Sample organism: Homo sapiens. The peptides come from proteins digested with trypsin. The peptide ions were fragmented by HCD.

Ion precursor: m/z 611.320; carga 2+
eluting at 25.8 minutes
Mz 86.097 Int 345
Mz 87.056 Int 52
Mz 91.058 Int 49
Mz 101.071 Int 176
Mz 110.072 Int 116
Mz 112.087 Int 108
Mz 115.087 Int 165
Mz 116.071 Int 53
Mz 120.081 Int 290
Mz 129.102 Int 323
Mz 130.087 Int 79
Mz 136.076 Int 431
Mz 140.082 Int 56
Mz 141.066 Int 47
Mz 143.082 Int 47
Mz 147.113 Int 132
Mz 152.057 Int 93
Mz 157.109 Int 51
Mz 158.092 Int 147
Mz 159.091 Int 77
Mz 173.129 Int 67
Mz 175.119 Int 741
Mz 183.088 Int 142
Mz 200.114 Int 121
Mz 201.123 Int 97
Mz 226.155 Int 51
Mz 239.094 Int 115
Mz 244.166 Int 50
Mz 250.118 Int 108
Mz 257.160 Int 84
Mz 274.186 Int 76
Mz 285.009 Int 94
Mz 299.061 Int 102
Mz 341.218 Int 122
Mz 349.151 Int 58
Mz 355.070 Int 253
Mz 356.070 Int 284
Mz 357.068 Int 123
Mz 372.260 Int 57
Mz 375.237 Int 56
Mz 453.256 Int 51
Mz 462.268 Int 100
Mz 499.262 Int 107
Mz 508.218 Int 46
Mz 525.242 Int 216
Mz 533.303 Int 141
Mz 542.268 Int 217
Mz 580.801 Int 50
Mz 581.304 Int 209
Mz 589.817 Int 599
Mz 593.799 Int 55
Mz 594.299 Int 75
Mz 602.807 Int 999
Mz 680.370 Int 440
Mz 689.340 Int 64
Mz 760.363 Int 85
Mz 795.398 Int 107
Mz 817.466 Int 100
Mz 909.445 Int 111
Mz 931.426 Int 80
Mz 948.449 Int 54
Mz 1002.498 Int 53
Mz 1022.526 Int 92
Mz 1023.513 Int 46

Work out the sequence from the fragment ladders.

At charge 2+, a precursor m/z of 611.320 gives a neutral mass of 1220.625 Da.

Starting from water plus a proton (19.018), the y series reads from the C-terminus:
y1 175.119: +156.101 = R
y2 274.186: +99.067 = V
y3 375.237: +101.051 = T
y4 462.268: +87.031 = S
y5 533.303: +71.035 = A
y6 680.370: +147.067 = F
y7 795.398: +115.028 = D
y8 909.445: +114.047 = N
y9 1022.526: +113.081 = L/I
Subtract the last y ion from the whole peptide (MH+): 199.11 = a gap that fits A + Q (order open)

b ladder (N-terminus first), start = proton (1.007):
b ion 200.114: +199.107 = a gap that fits A + Q (order open)
b ion 542.268: +342.154 = a gap of unknown composition
b ion 689.340: +147.072 = F
b ion 760.363: +71.023 = A
b ion 948.449: +188.086 = a gap that fits S + T (order open)
Remaining mass between the last b ion and MH+ - H2O: 255.17 = a gap that fits R + V (order open)

From these steps alone: [gap 199.107]LNDFASTVR. L is written for L/I.

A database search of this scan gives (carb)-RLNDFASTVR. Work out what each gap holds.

199.107: (carb)-R, 199.107 by calculation
Total: 1220.626 Da calculated, 1220.625 Da from the precursor.

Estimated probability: 99%
Matched peaks: imm L/I 86.097, imm N 87.056, imm R-17 112.087, imm F 120.081, y1-18 157.109, y1-17 158.092, int. TV-28 173.129, y1 175.119, b1 200.114, int. TV 201.123, y2-17 257.160, y2 274.186, y3 375.237, y4 462.268, b4-17 525.242, y5 533.303, b4 542.268, precursor-17^2 602.807, y6 680.370, b5 689.340, b6 760.363, y7 795.398, y8 909.445, b8-17 931.426, b8 948.449, y9 1022.526